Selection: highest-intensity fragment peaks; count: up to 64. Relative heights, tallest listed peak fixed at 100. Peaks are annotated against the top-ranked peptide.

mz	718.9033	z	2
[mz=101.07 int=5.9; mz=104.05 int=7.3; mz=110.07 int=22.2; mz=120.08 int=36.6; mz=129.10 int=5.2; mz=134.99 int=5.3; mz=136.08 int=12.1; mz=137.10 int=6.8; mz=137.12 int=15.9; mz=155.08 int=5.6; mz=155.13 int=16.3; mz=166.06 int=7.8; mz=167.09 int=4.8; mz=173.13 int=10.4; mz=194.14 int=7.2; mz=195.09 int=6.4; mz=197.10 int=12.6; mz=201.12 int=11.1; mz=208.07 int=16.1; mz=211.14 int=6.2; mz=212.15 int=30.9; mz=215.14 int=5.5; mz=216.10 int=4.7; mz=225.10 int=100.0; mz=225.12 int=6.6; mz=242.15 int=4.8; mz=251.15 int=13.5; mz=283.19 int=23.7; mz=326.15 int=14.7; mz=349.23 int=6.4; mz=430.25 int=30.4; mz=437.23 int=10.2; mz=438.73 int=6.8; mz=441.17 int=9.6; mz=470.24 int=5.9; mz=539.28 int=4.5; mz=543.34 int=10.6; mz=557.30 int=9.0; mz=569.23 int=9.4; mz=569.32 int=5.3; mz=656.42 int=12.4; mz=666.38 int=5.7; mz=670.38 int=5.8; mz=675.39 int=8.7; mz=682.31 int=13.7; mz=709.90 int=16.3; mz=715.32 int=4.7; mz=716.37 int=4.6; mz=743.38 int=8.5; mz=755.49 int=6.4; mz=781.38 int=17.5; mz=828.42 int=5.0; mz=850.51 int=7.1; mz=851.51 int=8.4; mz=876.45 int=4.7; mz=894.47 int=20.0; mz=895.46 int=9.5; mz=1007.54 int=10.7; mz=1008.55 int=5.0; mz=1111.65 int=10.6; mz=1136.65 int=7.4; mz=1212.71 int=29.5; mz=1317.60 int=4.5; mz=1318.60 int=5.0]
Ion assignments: 155.13 = y1 +K(+8.01), 212.15 = y2 +G, 283.19 = y3 +A, 430.25 = y4 +F, 543.34 = y5 +I, 656.42 = y6 +L, 755.49 = y7 +V, 1212.71 = y11, 675.39 = y12^2 +H, 225.10 = b2 +SH, 326.15 = b3 +T, 441.17 = b4 +D, 569.23 = b5 +Q, 682.31 = b6 +L, 781.38 = b7 +V, 894.47 = b8 +L, 137.12 = y1-H2O, 194.14 = y2-H2O, 666.38 = y12-H2O^2, 876.45 = b8-H2O, 438.73 = b8-H2O^2, 197.10 = a2, 709.90 = p-H2O^2, 242.15 = internal QL, 101.07 = imm Q, 110.07 = imm H, 120.08 = imm F
Best match: SHTDQLVLIFAGK(+8.01)
Confidence: secure, 99%
Mods: a heavy SILAC label on K13
Formula: C59[13C]6H105N15[15N]2O19
Calculated monoisotopic mass: 1435.7915 Da
Error: +0.4 ppm
Matched intensity: 64%
Bonds covered: 12 of 12
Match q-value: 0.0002
Protein: Ubiquilin-1 (UBQLN1, Q9UMX0)
Position in protein: 71-83
Observed mass: 1435.792 Da
Residues the ladder does not order: none

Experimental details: The sample was obtained from Homo sapiens. Conditions of this sample: strain: SNU-1; material: cells; health: stomach cancer; fraction: fraction 7. The protein sample was treated with trypsin for digestion. The fragmentation method was HCD, and the measurements were made on Q Exactive.